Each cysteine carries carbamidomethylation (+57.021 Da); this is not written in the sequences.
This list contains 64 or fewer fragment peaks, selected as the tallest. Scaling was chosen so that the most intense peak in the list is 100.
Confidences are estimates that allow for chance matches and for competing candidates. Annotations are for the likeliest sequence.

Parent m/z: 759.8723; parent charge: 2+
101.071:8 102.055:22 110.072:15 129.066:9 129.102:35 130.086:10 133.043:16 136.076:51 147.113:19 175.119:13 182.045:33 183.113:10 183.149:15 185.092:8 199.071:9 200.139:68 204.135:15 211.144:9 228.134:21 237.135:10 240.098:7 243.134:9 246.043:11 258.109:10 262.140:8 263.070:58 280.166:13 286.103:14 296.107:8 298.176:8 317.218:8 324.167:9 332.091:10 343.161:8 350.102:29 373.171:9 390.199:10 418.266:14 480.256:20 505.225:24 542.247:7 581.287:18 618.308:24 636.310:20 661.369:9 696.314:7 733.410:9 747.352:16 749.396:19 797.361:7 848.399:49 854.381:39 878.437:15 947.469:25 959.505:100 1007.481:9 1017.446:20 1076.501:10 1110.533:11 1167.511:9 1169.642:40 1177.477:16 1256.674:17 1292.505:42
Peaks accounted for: 102.055 (E immonium), 129.102 (y1-H2O), 130.086 (y1-NH3), 147.113 (y1), 199.071 (b2-CH4SO), 204.135 (y2), 263.070 (b2), 280.166 (int. SPL-H2O), 286.103 (b3-CH4SO), 298.176 (int. SPL), 317.218 (y3), 332.091 (b3-H2O), 350.102 (b3), 418.266 (y4), 480.256 (y9²⁺), 542.247 (int. PESEV), 733.410 (y7), 959.505 (y9), 1169.642 (y11), 1256.674 (y12)
Match: DM(ox)SPLPESEVTLGK (prob. 99%)
Modifications: oxidation on M2 | Precursor error: +1.1 ppm | Cleavages seen: 8 of 13 | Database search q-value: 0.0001 | Taxon: Mus musculus | Observed mass: 1517.730 Da | Order not shown by the fragments: D1-M2, P4-L5, P6-E7, S8-V10
Apparently also in the isolation window: VHSPSGALEECYVTEIDQDK/3 at m/z 759.68, with 237.135 (b2), 262.140 (y2), 324.167 (b3), 390.199 (y3), 505.225 (y4), 618.308 (y5), 636.310 (b7), 747.352 (y6), 749.396 (b8), 848.399 (y7), 878.437 (b9), 947.469 (y8), 1007.481 (b10), 1110.533 (y9), 1167.511 (b11)

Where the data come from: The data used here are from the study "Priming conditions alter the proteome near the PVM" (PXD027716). The sample is from Mus musculus. Cleaved with trypsin. Run on Q Exactive HF, fragmented with HCD.